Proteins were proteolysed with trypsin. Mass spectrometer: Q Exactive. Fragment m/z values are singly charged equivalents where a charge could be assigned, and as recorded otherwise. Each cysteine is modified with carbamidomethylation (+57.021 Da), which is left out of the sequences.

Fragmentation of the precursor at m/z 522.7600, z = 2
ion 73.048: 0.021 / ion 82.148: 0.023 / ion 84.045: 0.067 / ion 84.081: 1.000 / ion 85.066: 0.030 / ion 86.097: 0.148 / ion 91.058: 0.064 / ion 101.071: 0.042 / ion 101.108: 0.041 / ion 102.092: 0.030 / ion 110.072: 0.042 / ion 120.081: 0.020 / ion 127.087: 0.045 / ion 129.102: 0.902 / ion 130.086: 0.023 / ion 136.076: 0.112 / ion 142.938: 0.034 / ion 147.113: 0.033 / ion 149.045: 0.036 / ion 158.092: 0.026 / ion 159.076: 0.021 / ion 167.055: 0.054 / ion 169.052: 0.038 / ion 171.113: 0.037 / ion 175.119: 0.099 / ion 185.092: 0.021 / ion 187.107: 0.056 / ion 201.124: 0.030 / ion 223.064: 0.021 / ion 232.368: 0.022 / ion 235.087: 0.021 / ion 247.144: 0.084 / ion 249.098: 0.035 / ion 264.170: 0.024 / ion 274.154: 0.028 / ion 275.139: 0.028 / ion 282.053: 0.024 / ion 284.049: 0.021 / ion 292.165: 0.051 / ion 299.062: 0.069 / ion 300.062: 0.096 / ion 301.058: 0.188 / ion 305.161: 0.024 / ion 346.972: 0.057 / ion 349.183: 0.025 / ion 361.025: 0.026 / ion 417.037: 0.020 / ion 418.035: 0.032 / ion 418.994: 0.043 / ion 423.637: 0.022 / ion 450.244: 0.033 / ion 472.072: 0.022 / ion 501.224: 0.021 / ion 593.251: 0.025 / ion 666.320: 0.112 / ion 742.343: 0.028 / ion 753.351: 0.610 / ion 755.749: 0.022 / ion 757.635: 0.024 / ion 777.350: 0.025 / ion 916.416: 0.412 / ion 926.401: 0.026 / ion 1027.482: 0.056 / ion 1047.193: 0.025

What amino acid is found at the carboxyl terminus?
R (arginine).

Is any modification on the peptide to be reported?
None to report.

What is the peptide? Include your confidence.
KYSSEQFR - 0.99

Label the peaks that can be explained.
175.119 → y1 +R
450.244 → y3 +QF
666.320 → y5 +SE
753.351 → y6 +S
916.416 → y7 +Y
292.165 → b2 +KY
158.092 → y1-NH3
305.161 → y2-NH3
274.154 → b2-H2O
275.139 → b2-NH3
101.108 → a1
264.170 → a2
84.045 → imm E-H2O
84.081 → imm K-NH3
101.071 → imm Q
120.081 → imm F
136.076 → imm Y

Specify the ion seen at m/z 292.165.
The peak at m/z 292.165 comes from b2, that is, the first 2 residues (KY), charge 1+.

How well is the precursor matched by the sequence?
Since the calculated m/z is 522.7591, the error works out to +1.8 ppm.